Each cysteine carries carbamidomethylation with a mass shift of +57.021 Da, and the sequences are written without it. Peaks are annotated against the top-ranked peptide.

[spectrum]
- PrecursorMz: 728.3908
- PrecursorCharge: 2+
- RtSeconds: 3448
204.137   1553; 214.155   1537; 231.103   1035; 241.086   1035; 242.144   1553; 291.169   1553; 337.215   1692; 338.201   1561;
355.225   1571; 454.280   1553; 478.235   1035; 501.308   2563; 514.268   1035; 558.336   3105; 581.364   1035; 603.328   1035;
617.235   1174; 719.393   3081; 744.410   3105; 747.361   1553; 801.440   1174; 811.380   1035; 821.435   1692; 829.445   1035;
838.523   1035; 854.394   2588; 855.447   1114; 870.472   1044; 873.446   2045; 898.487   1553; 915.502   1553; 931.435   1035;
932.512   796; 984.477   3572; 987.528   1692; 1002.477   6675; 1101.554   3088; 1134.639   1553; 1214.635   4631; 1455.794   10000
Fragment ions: 204.137 [y2 +GK]; 291.169 [y3 +S]; 501.308 [y5 +PL]; 744.410 [y7 +WG]; 873.446 [y8 +E]; 1002.477 [y9 +E]; 1101.554 [y10 +V]; 1214.635 [y11 +L]; 855.447 [y8-H2O]; 984.477 [y9-H2O]; 338.201 [b3-NH3]; 214.155 [a2]; 719.393 [precursor-H2O^2]; 1455.794 [precursor]
Potential peptides:
1. QLLVEEWGPLSGK: 0.99
PTMs: none
Molecular formula: C67H106N16O20
Mass error: -6.8 ppm
Cleavages seen: 8 of 12
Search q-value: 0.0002
Stretches of unproven order: Q1-L2, W7-G8, P9-L10, G12-K13

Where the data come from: Source species: Mus musculus. Digestion was done with trypsin. Run on TripleTOF 5600.